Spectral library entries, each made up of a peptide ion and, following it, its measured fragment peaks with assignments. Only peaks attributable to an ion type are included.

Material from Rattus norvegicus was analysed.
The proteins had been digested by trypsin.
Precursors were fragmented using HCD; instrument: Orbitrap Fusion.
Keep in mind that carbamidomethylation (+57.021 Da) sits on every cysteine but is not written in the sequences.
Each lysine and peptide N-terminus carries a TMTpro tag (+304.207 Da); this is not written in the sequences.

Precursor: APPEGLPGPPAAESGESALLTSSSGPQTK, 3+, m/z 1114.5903
266.150: 65 int PPA
305.214: 186 whole tag
337.187: 74 int PPAA
348.256: 125 a1
376.252: 992 b1
381.177: 69 int PPEG
420.224: 158 int PGPPA
451.320: 319 y1
466.228: 49 int PPAAE
491.261: 118 int PGPPAA
494.261: 246 int PPEGL
552.368: 194 y2
699.400: 57 b4
756.420: 221 b5
777.479: 315 y4
834.500: 342 y5
841.510: 213 a6
851.494: 47 b6-H2O
869.504: 1000 b6
921.532: 180 y6
1008.562: 113 y7
1023.577: 140 b8
1095.596: 192 y8
1196.642: 178 y9
1309.730: 46 y10
1422.810: 45 y11
Confidence: almost certain, 99%

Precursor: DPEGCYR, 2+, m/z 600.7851
136.076: 47 imm(Y)
158.092: 35 y1-NH3
175.119: 169 y1
199.108: 18 int PE-CO
218.059: 15 int GC
227.102: 20 int PE
284.124: 16 int PEG
305.214: 49 whole tag
321.156: 57 y2-NH3
324.102: 14 int CY
338.182: 40 y2
420.241: 312 b1
444.155: 28 int PEGC
538.208: 31 y4-NH3
555.234: 183 y4
646.335: 32 b3
703.358: 31 b4
763.319: 31 y6-H2O
764.303: 75 y6-NH3
781.329: 1000 y6
863.388: 30 b5
Confidence: highly likely, 90%

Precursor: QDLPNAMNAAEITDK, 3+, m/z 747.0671
143.082: 20 int AA
158.092: 38 int NA-CO
184.108: 53 int PN-CO
186.087: 93 int NA
197.128: 18 int IT-H2O
201.087: 52 int AE
212.103: 349 int PN
215.139: 59 int IT
246.090: 72 int MN
257.124: 45 int NAA
272.124: 23 int AAE
283.140: 162 int PNA
305.214: 99 whole tag
317.128: 90 int NAM
326.171: 18 int DLP
386.167: 36 int NAAE
388.165: 37 int AMNA
414.180: 25 int PNAM
433.273: 72 b1
451.320: 401 y1
528.223: 73 int PNAMN
548.300: 512 b2
566.347: 298 y2
599.260: 76 int PNAMNA
633.389: 72 a3
649.383: 29 y3-H2O
661.384: 1000 b3
667.394: 495 y3
780.478: 195 y4
872.480: 158 b5
891.510: 28 y5-H2O
909.521: 97 y5
915.520: 28 a6
943.516: 242 b6
980.559: 72 y6
1074.556: 71 b7
1188.599: 26 b8
Confidence: almost certain, 99%

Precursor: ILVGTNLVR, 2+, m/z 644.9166
158.092: 111 y1-NH3
175.119: 1000 y1
257.161: 144 y2-NH3
274.187: 134 y2
305.214: 658 whole tag
386.203: 113 int GTNL
387.271: 117 y3
390.303: 462 a1
418.298: 700 b1
484.287: 139 y4-NH3
531.382: 559 b2
630.451: 339 b3
659.383: 217 y6
687.471: 198 b4
758.451: 210 y7
788.519: 127 b5
871.535: 625 y8
902.562: 371 b6
1015.646: 95 b7
Confidence: almost certain, 99%

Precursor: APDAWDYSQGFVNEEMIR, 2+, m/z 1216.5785
136.076: 19 imm(Y)
158.092: 25 y1-NH3
159.092: 22 imm(W)
175.119: 168 y1
185.092: 16 int PD-CO
213.087: 61 int PD
244.093: 34 int NE
271.176: 32 y2-NH3
284.124: 100 int PDA
288.203: 36 y2
302.113: 22 int WD
305.214: 287 whole tag
348.256: 537 a1
373.135: 39 int NEE
373.150: 21 int DAW
376.251: 1000 b1
402.217: 35 y3-NH3
419.243: 100 y3
470.204: 15 int PDAW
504.176: 19 int NEEM
548.286: 110 y4
585.230: 74 int PDAWD
588.331: 290 b3
631.373: 18 a4
659.368: 91 b4
677.328: 36 y5
748.294: 16 int PDAWDY
774.345: 35 y6-NH3
791.372: 50 y6
817.452: 24 a5
845.447: 32 b5
890.439: 33 y7
891.443: 34 y7 13C
960.474: 82 b6
1037.508: 24 y8
1094.530: 72 y9
1095.533: 75 y9 13C
1123.537: 19 b7
1124.540: 23 b7 13C
1222.587: 23 y10
1223.590: 25 y10 13C
1309.620: 47 y11
1472.682: 133 y12
1473.686: 214 y12 13C
1587.714: 27 y13
1588.713: 41 y13 13C
1844.824: 25 y15
Confidence: almost certain, 99%

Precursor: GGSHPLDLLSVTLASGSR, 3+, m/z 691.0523
175.119: 132 y1
183.149: 171 int PL-CO
201.123: 29 int LS
211.144: 66 int PL
235.119: 30 int HP
288.155: 39 int SVT
305.214: 81 whole tag
313.172: 69 b4-H2O++
319.173: 30 y3
322.178: 463 b4++
326.171: 502 int PLD
362.235: 27 b1
370.704: 105 b5++
389.178: 43 y4-NH3
406.204: 63 y4
419.257: 81 b2
427.246: 102 b6++
439.255: 84 int PLDL
460.215: 30 y5-NH3
477.242: 71 y5
478.295: 79 a3
484.760: 1000 b7++
488.279: 63 b3-H2O
506.289: 367 b3
541.302: 190 b8++
590.326: 114 y6
597.844: 55 b9++
615.353: 260 a4
625.338: 78 b4-H2O
632.354: 73 b10-H2O++
643.348: 548 b4
790.441: 186 y8
877.474: 453 y9
990.557: 260 y10
1103.641: 167 y11
1218.669: 223 y12
1331.753: 68 y13
1428.805: 89 y14
Confidence: almost certain, 99%